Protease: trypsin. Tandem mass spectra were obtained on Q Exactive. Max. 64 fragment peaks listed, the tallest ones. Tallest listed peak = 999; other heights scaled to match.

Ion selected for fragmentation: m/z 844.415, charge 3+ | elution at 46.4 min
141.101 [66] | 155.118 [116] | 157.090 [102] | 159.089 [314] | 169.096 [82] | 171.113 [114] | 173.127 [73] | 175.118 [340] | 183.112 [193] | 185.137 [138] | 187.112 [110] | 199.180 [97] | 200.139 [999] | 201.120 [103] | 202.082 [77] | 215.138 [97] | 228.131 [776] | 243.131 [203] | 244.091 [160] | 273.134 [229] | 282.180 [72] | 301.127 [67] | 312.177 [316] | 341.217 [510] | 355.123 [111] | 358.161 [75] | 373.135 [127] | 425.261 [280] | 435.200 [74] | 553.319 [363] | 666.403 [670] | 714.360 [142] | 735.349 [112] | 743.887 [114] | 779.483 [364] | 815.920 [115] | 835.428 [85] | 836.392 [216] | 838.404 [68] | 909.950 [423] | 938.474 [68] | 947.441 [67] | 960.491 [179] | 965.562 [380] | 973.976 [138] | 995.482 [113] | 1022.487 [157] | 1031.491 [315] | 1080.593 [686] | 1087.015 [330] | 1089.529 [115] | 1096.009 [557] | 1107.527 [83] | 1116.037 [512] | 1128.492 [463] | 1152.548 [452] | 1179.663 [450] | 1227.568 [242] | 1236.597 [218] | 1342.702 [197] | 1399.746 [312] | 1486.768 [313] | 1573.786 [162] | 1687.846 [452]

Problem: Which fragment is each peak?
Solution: {"y1": 175.12, "y2": 312.18, "y3": 425.26, "y4": 553.32, "y5": 666.40, "y6": 779.48, "y7": 965.56, "y8": 1080.59, "y9": 1179.66, "y10": 1342.70, "y11": 1399.75, "y12": 1486.77, "y12++": 743.89, "y13": 1573.79, "y14++": 815.92, "y15": 1687.85, "y16++": 909.95, "y17++": 973.98, "y18++": 1031.49, "y19++": 1096.01, "y20++": 1152.55, "b2": 228.13, "b3": 341.22, "y15-H2O++": 835.43, "y18-H2O++": 1022.49, "y19-H2O++": 1087.02, "a2": 200.14, "parent-H2O+++": 838.40, "int. GGS": 202.08, "int. IE-CO": 215.14, "int. IE": 243.13, "int. DQ": 244.09, "int. EDQ-H2O": 355.12, "int. IED": 358.16, "int. EDQ": 373.14}

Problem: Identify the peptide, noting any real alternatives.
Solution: NLIEDQMGGSSGYVDWILQLHR
Posterior probability: 0.99

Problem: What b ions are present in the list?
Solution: b2 and b3.

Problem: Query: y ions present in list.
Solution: y1, y2, y3, y4, y5, y6, y7, y8, y9, y10, y11, y12, y13, y14, y15, y16, y17, y18, y19 and y20.

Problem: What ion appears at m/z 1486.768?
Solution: m/z 1486.768 is labelled y12, which refers to the last 12 residues (SGYVDWILQLHR), charge 1+.